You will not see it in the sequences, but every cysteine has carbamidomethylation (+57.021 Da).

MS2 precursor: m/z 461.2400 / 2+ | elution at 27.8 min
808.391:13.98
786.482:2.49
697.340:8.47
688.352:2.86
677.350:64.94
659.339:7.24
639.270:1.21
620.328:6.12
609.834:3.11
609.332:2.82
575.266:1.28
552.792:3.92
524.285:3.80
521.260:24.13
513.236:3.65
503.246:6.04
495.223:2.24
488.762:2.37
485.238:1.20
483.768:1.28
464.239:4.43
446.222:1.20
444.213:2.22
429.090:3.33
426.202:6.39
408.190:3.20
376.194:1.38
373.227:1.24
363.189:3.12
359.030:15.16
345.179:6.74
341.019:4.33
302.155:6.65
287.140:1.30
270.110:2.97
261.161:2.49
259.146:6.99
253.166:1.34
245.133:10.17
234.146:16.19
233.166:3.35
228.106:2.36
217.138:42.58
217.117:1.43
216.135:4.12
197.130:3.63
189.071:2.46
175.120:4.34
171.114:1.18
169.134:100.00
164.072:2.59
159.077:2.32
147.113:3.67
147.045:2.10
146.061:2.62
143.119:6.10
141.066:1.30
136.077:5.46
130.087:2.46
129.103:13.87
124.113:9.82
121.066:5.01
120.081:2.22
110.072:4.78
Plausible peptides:
1) LMGVGTESK (99%)
Formula: C38H68N10O14S | Intensity explained: 49% | Measured neutral mass: 920.465 Da | Order not shown by the fragments: none
Peak labels: 129.103 (y1-18), 130.087 (y1-17), 141.066 (int. GT-18), 147.113 (y1), 159.077 (int. GT), 189.071 (int. MG), 216.135 (y2-18), 217.117 (y2-17), 217.138 (a2), 234.146 (y2), 245.133 (b2), 302.155 (b3), 345.179 (y3-18), 363.189 (y3), 464.239 (y4), 503.246 (y5-18), 521.260 (y5), 620.328 (y6), 659.339 (y7-18), 677.350 (y7), 808.391 (y8)

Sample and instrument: Sample from Homo sapiens. MS2 fragmentation method: HCD.